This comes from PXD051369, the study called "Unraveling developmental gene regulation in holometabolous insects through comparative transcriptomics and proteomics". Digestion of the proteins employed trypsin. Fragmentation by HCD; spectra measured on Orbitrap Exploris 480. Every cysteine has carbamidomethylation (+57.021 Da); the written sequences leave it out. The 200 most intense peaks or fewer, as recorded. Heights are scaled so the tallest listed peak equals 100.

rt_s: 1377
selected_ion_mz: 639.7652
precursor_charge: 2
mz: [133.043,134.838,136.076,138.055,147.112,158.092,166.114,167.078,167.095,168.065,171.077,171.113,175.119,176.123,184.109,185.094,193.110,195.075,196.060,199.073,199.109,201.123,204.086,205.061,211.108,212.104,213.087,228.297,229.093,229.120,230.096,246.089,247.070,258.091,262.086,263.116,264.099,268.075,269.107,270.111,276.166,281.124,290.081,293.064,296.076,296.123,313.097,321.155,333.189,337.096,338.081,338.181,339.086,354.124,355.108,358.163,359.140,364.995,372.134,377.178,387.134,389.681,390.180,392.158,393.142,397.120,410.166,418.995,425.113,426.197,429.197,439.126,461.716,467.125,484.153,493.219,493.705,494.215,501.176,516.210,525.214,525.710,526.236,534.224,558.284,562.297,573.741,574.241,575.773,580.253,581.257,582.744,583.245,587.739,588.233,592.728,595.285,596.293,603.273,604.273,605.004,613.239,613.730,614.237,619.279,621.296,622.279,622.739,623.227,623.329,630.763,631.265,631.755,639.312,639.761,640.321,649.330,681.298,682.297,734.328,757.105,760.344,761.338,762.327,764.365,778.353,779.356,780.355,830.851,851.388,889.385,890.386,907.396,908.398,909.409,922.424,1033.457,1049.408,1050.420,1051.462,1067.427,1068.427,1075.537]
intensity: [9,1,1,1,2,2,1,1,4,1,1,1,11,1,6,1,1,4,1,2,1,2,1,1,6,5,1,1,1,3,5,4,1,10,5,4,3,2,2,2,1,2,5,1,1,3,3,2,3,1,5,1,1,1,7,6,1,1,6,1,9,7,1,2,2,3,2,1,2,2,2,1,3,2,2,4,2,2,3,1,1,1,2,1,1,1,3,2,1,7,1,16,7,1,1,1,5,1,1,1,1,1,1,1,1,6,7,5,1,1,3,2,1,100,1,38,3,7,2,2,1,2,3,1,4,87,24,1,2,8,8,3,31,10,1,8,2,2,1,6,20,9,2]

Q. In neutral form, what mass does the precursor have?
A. From (m/z − 1.00728) × 2 we get 1277.516 Da.

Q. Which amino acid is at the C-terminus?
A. Arginine (R).

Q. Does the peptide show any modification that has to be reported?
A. Negative.

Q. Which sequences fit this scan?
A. NPCEPTSCGTR
Certainty: near certain

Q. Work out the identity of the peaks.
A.
778.35,y7
907.40,y8
779.36,y7 13C
1067.43,y9
582.74,y10^2+
175.12,y1
908.40,y8 13C
258.09,int(PC)
387.13,int(PCE)
133.04,imm C(cam)
1068.43,y9 13C
889.39,y8-H2O
681.30,y6
355.11,b3-NH3
583.25,y10^2+ 13C
389.68,y7^2+
580.25,y5
372.13,b3
184.11,a2
290.08,int(CE)
262.09,int(CE-CO)
212.10,b2
230.10,int(PC-CO)
195.08,b2-NH3
493.22,y4
501.18,b4
890.39,y8-H2O 13C
333.19,y3
630.76,prec-H2O^2+
573.74,y10-H2O^2+
631.27,prec-H2O^2+ 13C
760.34,y7-H2O
1049.41,y9-H2O
574.24,y10-H2O^2+ 13C
682.30,y6 13C
158.09,y1-NH3
484.15,b4-NH3
1050.42,y9-H2O 13C
390.18,y7^2+ 13C
780.36,y7 13C2
354.12,b3-H2O
581.26,y5 13C
525.21,y9-H2O^2+
639.76,prec^2+
909.41,y8 13C2
176.12,y1 13C
171.11,int(PT-CO)
199.11,int(PT)
276.17,y2

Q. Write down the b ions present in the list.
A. b2, b3 and b4.

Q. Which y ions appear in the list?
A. y1, y2, y3, y4, y5, y6, y7, y8, y9 and y10.

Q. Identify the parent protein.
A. Dumpy (692894, A0A8R2QU45), residues 18955 to 18965.